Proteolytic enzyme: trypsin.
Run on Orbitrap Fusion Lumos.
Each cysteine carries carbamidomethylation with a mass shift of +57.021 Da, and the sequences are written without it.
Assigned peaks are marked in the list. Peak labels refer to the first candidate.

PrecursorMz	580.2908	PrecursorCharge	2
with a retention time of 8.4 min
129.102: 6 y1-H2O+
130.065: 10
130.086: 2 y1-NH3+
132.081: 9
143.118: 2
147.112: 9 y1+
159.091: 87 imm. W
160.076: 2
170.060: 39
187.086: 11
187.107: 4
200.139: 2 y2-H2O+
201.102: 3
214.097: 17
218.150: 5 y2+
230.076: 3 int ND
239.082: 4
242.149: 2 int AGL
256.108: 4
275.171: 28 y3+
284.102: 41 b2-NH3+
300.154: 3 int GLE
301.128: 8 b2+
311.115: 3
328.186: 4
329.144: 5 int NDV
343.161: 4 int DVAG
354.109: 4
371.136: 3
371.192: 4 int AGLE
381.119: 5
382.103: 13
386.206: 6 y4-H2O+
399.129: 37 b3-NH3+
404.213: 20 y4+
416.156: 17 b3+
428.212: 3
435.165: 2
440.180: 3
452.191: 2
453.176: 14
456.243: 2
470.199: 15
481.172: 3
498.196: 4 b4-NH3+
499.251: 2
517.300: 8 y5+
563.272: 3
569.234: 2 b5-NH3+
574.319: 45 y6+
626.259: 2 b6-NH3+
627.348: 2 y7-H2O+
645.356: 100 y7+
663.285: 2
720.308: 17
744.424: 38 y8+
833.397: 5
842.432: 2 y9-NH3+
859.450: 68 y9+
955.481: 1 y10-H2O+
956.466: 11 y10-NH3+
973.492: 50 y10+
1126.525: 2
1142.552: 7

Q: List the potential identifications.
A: WNDVAGLEGAK, 99%

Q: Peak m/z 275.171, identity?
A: m/z 275.171 represents y3+, namely the last 3 residues (GAK), charge 1+.

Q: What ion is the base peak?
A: At m/z 645.356: y7+, corresponding to the last 7 residues (AGLEGAK), charge 1+.